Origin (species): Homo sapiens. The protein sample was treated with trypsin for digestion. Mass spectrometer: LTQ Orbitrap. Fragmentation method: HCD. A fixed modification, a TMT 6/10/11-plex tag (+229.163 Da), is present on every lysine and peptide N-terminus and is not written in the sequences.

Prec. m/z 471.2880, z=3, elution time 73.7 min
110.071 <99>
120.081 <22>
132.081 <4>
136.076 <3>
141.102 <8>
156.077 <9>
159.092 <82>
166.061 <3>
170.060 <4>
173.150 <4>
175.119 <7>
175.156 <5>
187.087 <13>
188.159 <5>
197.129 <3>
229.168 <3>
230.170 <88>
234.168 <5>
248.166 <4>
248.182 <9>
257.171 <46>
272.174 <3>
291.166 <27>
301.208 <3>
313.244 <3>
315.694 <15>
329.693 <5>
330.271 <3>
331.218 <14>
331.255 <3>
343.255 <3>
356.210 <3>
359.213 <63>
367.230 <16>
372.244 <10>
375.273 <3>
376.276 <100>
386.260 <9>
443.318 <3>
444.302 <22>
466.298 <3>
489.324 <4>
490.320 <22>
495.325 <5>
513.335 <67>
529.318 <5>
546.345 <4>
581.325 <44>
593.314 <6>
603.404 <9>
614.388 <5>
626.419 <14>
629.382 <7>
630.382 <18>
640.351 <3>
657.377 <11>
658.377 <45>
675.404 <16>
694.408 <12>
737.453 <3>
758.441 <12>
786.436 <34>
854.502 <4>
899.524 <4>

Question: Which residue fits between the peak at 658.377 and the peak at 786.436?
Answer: Delta = 128.059; match: glutamine (Q) (residue mass 128.059).

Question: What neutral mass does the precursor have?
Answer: 1410.842 Da = 3 × (m/z − 1.00728).

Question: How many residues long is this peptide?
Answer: A total of 7 residues.

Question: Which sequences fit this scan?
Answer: ELWQIHK (90%)

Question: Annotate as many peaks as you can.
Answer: [(376.276, "y1"), (110.071, "imm H"), (230.170, "tag ion"), (159.092, "imm W"), (513.335, "y2"), (359.213, "b1"), (257.171, "y2^2"), (658.377, "b3"), (786.436, "b4"), (444.302, "a2"), (630.382, "a3"), (626.419, "y3"), (331.218, "a1"), (758.441, "a4"), (495.325, "y2-18"), (899.524, "b5"), (737.453, "y4-17")]